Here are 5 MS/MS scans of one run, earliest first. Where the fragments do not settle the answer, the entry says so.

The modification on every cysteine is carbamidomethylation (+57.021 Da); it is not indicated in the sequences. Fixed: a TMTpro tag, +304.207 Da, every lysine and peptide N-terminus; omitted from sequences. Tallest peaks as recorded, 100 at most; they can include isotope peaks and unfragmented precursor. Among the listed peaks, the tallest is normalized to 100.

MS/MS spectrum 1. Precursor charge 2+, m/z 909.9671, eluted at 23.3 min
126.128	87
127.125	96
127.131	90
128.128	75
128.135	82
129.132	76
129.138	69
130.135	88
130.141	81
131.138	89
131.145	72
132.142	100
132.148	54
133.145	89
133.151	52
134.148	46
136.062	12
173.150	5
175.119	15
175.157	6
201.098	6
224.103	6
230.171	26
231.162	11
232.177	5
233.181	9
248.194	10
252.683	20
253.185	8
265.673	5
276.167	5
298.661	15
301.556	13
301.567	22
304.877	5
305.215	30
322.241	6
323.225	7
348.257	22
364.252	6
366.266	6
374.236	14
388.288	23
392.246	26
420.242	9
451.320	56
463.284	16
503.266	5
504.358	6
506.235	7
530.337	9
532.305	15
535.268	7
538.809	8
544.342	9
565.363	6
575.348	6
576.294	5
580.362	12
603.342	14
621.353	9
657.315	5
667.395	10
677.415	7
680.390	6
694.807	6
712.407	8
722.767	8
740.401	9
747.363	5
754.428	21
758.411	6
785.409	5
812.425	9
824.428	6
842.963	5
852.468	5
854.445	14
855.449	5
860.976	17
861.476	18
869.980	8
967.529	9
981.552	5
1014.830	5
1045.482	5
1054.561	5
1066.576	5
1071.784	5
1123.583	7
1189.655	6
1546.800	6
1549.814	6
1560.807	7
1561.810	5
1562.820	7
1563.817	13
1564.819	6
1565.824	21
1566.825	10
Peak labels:
m/z 451.32: y1
m/z 580.36: y2
m/z 667.40: y3
m/z 754.43: y4
m/z 981.55: y6
m/z 1189.66: y8
m/z 392.25: b1
m/z 463.28: b2
m/z 532.31: b3-H3PO4
m/z 603.34: b4-H3PO4
m/z 740.40: b5-H3PO4
m/z 854.45: b6-H3PO4
m/z 967.53: b7-H3PO4
m/z 1054.56: b8-H3PO4
m/z 364.25: a1
m/z 860.98: precursor-H3PO4²⁺
m/z 305.22: intact tag
m/z 126.13: tag reporter
m/z 127.13: tag reporter
m/z 127.13: tag reporter
m/z 128.13: tag reporter
m/z 128.14: tag reporter
m/z 129.13: tag reporter
m/z 129.14: tag reporter
m/z 130.14: tag reporter
m/z 130.14: tag reporter
m/z 131.14: tag reporter
m/z 131.15: tag reporter
m/z 132.14: tag reporter
m/z 132.15: tag reporter
m/z 133.15: tag reporter
m/z 133.15: tag reporter
m/z 134.15: tag reporter
m/z 855.45: b6-H3PO4 13C
m/z 861.48: precursor-H3PO4²⁺ 13C
Suggested sequence: SAS[Phospho]AHNLSSEK
Assignment confidence: 0.99
Calculated mass: 1817.9170 Da | Share of listed intensity explained: 73% | Measured neutral mass: 1817.920 Da

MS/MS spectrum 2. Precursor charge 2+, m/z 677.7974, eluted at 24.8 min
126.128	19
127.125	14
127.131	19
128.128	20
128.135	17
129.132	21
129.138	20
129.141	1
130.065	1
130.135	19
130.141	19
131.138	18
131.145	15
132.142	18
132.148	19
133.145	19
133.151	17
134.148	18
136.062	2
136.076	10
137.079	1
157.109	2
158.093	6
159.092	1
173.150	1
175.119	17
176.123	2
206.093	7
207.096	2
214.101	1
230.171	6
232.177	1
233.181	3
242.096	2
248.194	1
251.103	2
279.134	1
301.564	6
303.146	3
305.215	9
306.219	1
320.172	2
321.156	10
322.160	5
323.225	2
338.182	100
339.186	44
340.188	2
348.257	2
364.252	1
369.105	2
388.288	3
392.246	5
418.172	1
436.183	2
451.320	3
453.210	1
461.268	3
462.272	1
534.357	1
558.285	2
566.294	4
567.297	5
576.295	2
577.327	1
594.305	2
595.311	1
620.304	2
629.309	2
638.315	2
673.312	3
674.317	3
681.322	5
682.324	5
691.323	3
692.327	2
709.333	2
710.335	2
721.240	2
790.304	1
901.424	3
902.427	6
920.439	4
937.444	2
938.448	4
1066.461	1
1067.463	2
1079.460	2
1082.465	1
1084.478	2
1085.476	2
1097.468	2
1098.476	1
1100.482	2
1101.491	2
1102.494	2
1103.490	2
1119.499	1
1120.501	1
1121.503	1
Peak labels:
m/z 175.12: y1
m/z 338.18: y2
m/z 453.21: y3
m/z 566.29: y4
m/z 681.32: y5
m/z 392.25: b1
m/z 157.11: y1-H2O
m/z 158.09: y1-NH3
m/z 320.17: y2-H2O
m/z 321.16: y2-NH3
m/z 436.18: y3-NH3
m/z 461.27: b2-H3PO4
m/z 576.30: b3-H3PO4
m/z 691.32: b4-H3PO4
m/z 364.25: a1
m/z 136.08: Y immonium
m/z 305.22: intact tag
m/z 126.13: tag reporter
m/z 127.13: tag reporter
m/z 127.13: tag reporter
m/z 128.13: tag reporter
m/z 128.14: tag reporter
m/z 129.13: tag reporter
m/z 129.14: tag reporter
m/z 129.14: tag reporter
m/z 130.14: tag reporter
m/z 130.14: tag reporter
m/z 131.14: tag reporter
m/z 131.15: tag reporter
m/z 132.14: tag reporter
m/z 132.15: tag reporter
m/z 133.15: tag reporter
m/z 133.15: tag reporter
m/z 134.15: tag reporter
m/z 137.08: Y immonium 13C
m/z 176.12: y1 13C
m/z 306.22: intact tag 13C
m/z 339.19: y2 13C
m/z 340.19: y2 13C2
m/z 462.27: b2-H3PO4 13C
m/z 692.33: b4-H3PO4 13C
Suggested sequence: SS[Phospho]DDIDYR
Assignment confidence: 0.98
Calculated mass: 1353.5774 Da | Share of listed intensity explained: 79% | Measured neutral mass: 1353.580 Da

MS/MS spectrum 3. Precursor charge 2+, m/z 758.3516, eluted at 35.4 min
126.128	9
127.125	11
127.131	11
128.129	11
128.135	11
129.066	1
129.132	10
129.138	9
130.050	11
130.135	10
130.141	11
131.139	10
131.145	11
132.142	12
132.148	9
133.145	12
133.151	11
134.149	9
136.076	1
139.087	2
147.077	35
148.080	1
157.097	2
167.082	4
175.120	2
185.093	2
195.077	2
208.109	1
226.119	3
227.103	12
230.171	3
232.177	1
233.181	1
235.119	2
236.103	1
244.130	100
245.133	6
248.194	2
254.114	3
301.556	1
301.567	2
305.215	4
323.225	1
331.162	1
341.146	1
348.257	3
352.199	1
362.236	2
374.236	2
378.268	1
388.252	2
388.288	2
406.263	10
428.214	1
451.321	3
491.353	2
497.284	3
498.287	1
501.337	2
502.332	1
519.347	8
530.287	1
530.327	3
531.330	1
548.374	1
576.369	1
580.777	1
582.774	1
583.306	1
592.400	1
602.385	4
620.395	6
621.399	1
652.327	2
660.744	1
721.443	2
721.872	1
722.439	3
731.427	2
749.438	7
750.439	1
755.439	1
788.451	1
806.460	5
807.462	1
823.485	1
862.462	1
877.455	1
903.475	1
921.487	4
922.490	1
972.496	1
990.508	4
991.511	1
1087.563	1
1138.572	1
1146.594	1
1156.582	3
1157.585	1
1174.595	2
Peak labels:
m/z 147.08: y1
m/z 244.13: y2
m/z 331.16: y3
m/z 428.21: y4
m/z 406.26: b1
m/z 519.35: b2
m/z 620.40: b3
m/z 749.44: b4
m/z 806.46: b5
m/z 921.49: b6
m/z 129.07: y1-H2O
m/z 226.12: y2-H2O
m/z 227.10: y2-NH3
m/z 501.34: b2-H2O
m/z 602.39: b3-H2O
m/z 731.43: b4-H2O
m/z 788.45: b5-H2O
m/z 903.48: b6-H2O
m/z 990.51: b7-H3PO4
m/z 1087.56: b8-H3PO4
m/z 1174.60: b9-H3PO4
m/z 378.27: a1
m/z 491.35: a2
m/z 592.40: a3
m/z 721.44: a4
m/z 157.10: int(PS-CO)
m/z 167.08: int(PS-H2O)
m/z 185.09: int(PS)
m/z 305.22: intact tag
m/z 126.13: tag reporter
m/z 127.13: tag reporter
m/z 127.13: tag reporter
m/z 128.13: tag reporter
m/z 128.14: tag reporter
m/z 129.13: tag reporter
m/z 129.14: tag reporter
m/z 130.14: tag reporter
m/z 130.14: tag reporter
m/z 131.14: tag reporter
m/z 131.15: tag reporter
m/z 132.14: tag reporter
m/z 132.15: tag reporter
m/z 133.15: tag reporter
m/z 133.15: tag reporter
m/z 134.15: tag reporter
m/z 148.08: y1 13C
m/z 245.13: y2 13C
m/z 621.40: b3 13C
m/z 750.44: b4 13C
m/z 807.46: b5 13C
m/z 922.49: b6 13C
m/z 991.51: b7-H3PO4 13C
Suggested sequence: TLTEGDS[Phospho]PSPQ
Assignment confidence: 0.95
Calculated mass: 1514.6826 Da | Share of listed intensity explained: 83% | Measured neutral mass: 1514.689 Da

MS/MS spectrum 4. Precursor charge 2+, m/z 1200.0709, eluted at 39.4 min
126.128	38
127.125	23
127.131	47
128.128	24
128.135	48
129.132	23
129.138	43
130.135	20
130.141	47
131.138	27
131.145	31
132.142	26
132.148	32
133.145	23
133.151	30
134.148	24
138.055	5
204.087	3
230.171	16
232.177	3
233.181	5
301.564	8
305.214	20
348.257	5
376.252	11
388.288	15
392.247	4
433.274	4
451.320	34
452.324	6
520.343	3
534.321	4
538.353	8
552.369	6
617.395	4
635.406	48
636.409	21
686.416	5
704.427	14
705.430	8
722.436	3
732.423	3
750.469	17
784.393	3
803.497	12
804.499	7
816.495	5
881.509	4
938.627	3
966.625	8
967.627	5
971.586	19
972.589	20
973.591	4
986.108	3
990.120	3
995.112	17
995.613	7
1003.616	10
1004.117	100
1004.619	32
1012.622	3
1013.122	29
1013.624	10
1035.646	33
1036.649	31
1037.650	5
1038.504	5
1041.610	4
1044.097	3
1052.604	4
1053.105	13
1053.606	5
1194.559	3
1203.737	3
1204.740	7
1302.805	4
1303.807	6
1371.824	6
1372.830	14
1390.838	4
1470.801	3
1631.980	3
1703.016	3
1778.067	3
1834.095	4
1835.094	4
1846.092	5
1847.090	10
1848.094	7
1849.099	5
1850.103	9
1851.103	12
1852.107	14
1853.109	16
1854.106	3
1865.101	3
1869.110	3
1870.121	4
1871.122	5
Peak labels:
m/z 451.32: y1
m/z 552.37: y2
m/z 750.47: y4
m/z 881.51: y5
m/z 392.25: b1
m/z 1038.50: b7
m/z 635.41: y3-H2O
m/z 1194.56: b9-H3PO4
m/z 305.21: intact tag
m/z 126.13: tag reporter
m/z 127.13: tag reporter
m/z 127.13: tag reporter
m/z 128.13: tag reporter
m/z 128.14: tag reporter
m/z 129.13: tag reporter
m/z 129.14: tag reporter
m/z 130.14: tag reporter
m/z 130.14: tag reporter
m/z 131.14: tag reporter
m/z 131.15: tag reporter
m/z 132.14: tag reporter
m/z 132.15: tag reporter
m/z 133.15: tag reporter
m/z 133.15: tag reporter
m/z 134.15: tag reporter
m/z 452.32: y1 13C
m/z 636.41: y3-H2O 13C
Suggested sequence: SENSSTQSS[Phospho]PEMPTTK
Assignment confidence: 0.80
Other candidates: SENSSTQS[Phospho]SPEMPTTK (0.15)
Too few site-determining ions to place the modification firmly.
Measured neutral mass: 2398.127 Da

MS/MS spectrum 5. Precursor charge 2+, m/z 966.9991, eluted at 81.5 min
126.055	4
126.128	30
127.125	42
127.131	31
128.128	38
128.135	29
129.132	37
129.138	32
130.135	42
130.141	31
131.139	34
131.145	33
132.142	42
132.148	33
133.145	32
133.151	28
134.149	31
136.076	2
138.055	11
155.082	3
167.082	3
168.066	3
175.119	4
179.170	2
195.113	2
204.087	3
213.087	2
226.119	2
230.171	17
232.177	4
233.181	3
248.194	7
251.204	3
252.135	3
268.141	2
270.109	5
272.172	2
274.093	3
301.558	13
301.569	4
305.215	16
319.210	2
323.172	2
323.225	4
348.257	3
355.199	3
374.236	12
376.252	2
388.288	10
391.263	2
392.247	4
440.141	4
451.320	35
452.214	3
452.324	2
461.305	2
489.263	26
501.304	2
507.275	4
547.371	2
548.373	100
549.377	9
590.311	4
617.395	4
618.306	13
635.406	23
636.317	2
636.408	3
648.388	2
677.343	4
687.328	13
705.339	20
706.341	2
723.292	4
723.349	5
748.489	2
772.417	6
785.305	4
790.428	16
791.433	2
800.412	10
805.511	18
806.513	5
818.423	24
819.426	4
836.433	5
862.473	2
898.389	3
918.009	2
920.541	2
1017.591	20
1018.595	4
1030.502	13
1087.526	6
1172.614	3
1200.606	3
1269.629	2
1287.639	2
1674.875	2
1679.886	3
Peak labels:
m/z 451.32: y1
m/z 548.37: y2
m/z 635.41: y3
m/z 748.49: y4
m/z 805.51: y5
m/z 920.54: y6
m/z 1017.59: y7
m/z 617.40: y3-H2O
m/z 489.26: b2-H3PO4
m/z 618.31: b3-H3PO4
m/z 705.34: b4-H3PO4
m/z 785.31: b4-H2O
m/z 818.42: b5-H3PO4
m/z 898.39: b5-H2O
m/z 1030.50: b7-H3PO4
m/z 1087.53: b8-H3PO4
m/z 1200.61: b9-H3PO4
m/z 1287.64: b10-H3PO4
m/z 918.01: precursor-H3PO4²⁺
m/z 213.09: int(PD)
m/z 270.11: int(PDG)
m/z 355.20: int(GLSP)
m/z 305.22: intact tag
m/z 126.13: tag reporter
m/z 127.13: tag reporter
m/z 127.13: tag reporter
m/z 128.13: tag reporter
m/z 128.14: tag reporter
m/z 129.13: tag reporter
m/z 129.14: tag reporter
m/z 130.14: tag reporter
m/z 130.14: tag reporter
m/z 131.14: tag reporter
m/z 131.15: tag reporter
m/z 132.14: tag reporter
m/z 132.15: tag reporter
m/z 133.15: tag reporter
m/z 133.15: tag reporter
m/z 134.15: tag reporter
m/z 452.32: y1 13C
m/z 549.38: y2 13C
m/z 636.41: y3 13C
m/z 706.34: b4-H3PO4 13C
m/z 806.51: y5 13C
m/z 819.43: b5-H3PO4 13C
m/z 1018.60: y7 13C
Suggested sequence: S[Phospho]DESLPDGLSPK
Assignment confidence: 0.95
Calculated mass: 1931.9738 Da | Share of listed intensity explained: 79% | Measured neutral mass: 1931.984 Da

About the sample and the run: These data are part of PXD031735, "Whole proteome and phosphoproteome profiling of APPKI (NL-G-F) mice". Material from Mus musculus was analysed. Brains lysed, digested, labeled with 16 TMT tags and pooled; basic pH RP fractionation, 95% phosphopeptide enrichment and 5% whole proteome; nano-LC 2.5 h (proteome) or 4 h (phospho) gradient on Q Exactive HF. Proteins were cut into peptides with trypsin. Spectra were recorded on Q Exactive HF using HCD fragmentation.